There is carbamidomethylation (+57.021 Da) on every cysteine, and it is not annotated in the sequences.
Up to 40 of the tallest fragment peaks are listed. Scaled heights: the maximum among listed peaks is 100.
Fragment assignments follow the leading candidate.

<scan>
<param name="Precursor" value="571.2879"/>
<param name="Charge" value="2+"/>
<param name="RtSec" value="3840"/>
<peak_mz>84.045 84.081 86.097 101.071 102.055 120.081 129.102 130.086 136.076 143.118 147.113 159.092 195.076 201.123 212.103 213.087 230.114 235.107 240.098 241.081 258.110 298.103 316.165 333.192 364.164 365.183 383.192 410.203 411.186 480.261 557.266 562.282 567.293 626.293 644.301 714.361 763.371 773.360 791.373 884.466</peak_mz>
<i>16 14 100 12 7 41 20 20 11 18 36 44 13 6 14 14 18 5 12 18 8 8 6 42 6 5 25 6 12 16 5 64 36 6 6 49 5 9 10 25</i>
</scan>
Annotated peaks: y1 +K (147.11) | y2 +W (333.19) | y3 +F (480.26) | y4 +S (567.29) | y5 +F (714.36) | y7 +GL (884.47) | b2 +QE (258.11) | y1-18 (129.10) | y1-17 (130.09) | y2-17 (316.17) | b2-18 (240.10) | b2-17 (241.08) | b3-17 (298.10) | b4-18 (410.20) | b4-17 (411.19) | b6-18 (644.30) | b7-18 (791.37) | a1 (101.07) | a2 (230.11) | precursor-18(2+) (562.28) | internal-FS (235.11) | immonium E-18 (84.05) | immonium K-17 (84.08) | immonium L/I (86.10) | immonium E (102.06) | immonium F (120.08) | immonium W (159.09)
Likeliest peptide: QEGLFSFWK
Assignment confidence: 99%
Calculated mass: 1140.5604 Da
Share of listed intensity explained: 83%
Backbone bonds with an ion: 6 of 8
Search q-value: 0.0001
Protein match: Mitochondrial 2-oxodicarboxylate carrier (PSYICH_LOCUS5213, A0A9P0GAP9)
Location: 67-75
Species: Psylliodes chrysocephalus
Order taken from the database: Q1-E2, G3-L4

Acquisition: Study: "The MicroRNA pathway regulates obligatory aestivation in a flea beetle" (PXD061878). The biological source of the sample is Psylliodes chrysocephalus. The sample: material: whole body, adult females (pool of 4). Proteolysis: trypsin. The instrument was Q Exactive, and the fragmentation method was HCD.